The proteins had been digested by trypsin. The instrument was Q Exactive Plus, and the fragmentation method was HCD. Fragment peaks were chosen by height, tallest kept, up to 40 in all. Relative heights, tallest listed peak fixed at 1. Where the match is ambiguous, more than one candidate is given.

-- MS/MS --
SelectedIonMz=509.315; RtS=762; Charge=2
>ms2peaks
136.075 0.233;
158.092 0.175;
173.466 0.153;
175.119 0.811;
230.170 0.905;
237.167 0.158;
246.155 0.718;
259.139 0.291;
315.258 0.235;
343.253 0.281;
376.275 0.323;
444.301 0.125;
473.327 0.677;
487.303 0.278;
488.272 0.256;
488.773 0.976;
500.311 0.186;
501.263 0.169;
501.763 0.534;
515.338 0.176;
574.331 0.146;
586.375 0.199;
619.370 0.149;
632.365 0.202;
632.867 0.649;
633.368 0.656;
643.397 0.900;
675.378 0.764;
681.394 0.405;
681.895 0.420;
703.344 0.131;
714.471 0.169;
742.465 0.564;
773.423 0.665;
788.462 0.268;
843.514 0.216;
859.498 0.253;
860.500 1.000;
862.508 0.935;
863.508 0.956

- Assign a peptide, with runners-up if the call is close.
  1) (tmt)-ITAAGVTR: 0.99

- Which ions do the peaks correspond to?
  175.119,y1
574.331,y6
675.378,y7
343.253,b1
444.301,b2
515.338,b3
586.375,b4
643.397,b5
742.465,b6
843.514,b7
158.092,y1-NH3
259.139,y2-NH3
315.258,a1
714.471,a6
500.311,p-H2O++
230.170,cleaved tag